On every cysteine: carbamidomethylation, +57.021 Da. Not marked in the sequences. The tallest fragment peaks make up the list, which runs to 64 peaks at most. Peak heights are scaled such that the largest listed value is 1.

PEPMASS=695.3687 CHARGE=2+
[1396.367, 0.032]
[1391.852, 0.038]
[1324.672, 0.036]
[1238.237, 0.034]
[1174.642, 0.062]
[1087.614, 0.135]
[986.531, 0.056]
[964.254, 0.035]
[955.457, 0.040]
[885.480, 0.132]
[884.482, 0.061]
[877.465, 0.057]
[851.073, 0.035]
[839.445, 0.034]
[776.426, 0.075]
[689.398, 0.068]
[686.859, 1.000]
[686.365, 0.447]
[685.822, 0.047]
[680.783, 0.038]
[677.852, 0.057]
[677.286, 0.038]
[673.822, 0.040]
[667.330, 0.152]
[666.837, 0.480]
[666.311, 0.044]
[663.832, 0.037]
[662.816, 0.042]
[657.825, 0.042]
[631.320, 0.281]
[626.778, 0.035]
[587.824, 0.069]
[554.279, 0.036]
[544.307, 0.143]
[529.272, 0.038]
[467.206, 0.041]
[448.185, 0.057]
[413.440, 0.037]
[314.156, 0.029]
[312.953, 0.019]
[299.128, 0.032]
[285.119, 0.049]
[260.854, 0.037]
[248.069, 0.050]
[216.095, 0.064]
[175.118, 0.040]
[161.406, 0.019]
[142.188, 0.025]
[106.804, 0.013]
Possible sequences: {"QSSPLTSGSKLER": "firm, 99%"}
Modifications: none
Elemental formula: C57H100N18O22
Calculated mass: 1388.7260 Da
Mass error: -2.2 ppm
Cleavages seen: 6 of 12
Peak labels: 175.118 is y1, 216.095 is b2, 285.119 is b3-H2O, 544.307 is y10++, 587.824 is y11++, 686.365 is p-H2O++, 686.859 is p-NH3++, 689.398 is y6, 776.426 is y7, 877.465 is y8, 1087.614 is y10, 1174.642 is y11

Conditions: Conditions of this sample: run type: standard. These are HCD spectra. Origin: chemical peptide synthesis.